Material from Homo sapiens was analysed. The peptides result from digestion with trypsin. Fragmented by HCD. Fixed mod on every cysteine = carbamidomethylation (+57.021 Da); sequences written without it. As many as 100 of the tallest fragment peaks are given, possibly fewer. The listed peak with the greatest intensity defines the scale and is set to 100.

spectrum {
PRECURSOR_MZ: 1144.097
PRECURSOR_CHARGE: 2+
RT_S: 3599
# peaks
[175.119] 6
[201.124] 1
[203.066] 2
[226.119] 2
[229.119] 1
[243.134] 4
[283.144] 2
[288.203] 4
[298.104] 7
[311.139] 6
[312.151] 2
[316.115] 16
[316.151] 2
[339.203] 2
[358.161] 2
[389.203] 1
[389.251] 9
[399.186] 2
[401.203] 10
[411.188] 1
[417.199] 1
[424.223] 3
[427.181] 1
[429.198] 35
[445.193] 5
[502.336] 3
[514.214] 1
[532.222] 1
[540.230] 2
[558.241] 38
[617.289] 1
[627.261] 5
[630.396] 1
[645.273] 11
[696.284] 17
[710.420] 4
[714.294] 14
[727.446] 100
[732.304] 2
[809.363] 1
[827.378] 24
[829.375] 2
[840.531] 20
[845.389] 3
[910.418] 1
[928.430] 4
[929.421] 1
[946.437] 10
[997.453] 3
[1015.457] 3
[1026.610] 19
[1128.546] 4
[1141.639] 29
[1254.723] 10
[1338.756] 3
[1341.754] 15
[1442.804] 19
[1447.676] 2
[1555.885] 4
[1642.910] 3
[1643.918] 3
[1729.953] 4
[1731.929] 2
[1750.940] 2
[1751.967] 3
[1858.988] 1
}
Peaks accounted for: y1 (175.12), internal SL (201.12), internal SD (203.07), internal PQ (226.12), internal DL (229.12), internal LE (243.13), y2 (288.20), b3-H2O (298.10), b3 (316.12), internal SDL (316.15), internal LPQ (339.20), internal DLE (358.16), internal SSLT (389.20), y3 (389.25), a4 (401.20), b4-H2O (411.19), internal LESS (417.20), b4 (429.20), internal SDLE (445.19), y4 (502.34), b5-H2O (540.23), b5 (558.24), b6-H2O (627.26), y5 (630.40), b6 (645.27), y6-NH3 (710.42), b7-H2O (714.29), y6 (727.45), b7 (732.30), b8-H2O (827.38), y7 (840.53), b8 (845.39), b9-H2O (928.43), b9 (946.44), b10-H2O (1015.46), y8 (1026.61), b11-H2O (1128.55), y9 (1141.64), y10 (1254.72), y11 (1341.75), y12 (1442.80), y13 (1555.89), y14 (1642.91), y14 isotope (1643.92), y15 (1729.95), y16 (1858.99)
Best hit: [+42.0106]-ASDLESSLTSIDWLPQLTLR
Certainty: near certain, 99%
PTMs: acetylation on the N-terminus
Bond coverage: 17 of 19
Taxon: Homo sapiens
Order taken from the database: A1-D3